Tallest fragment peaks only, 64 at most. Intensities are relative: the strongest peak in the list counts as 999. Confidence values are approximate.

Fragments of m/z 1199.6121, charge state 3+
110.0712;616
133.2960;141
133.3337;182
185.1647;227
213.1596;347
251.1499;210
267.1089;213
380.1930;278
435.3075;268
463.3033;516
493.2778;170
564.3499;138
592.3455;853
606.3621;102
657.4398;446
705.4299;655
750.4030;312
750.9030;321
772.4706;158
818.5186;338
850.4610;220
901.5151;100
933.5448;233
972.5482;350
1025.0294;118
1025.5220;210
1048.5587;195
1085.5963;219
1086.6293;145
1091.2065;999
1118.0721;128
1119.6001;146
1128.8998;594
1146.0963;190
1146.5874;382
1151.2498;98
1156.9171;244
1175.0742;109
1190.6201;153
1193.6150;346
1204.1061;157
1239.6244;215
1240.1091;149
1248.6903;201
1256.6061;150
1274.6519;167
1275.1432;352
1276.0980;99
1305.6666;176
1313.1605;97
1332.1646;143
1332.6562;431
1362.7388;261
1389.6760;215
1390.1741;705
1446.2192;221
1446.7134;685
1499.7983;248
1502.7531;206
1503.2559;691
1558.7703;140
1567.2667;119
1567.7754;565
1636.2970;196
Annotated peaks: no assignments
Match: no reliable match

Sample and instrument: Sampled organism(s): Akkermansia muciniphila ATCC BAA-835. Cleaved with trypsin. Measured on Orbitrap Exploris 480 (HCD).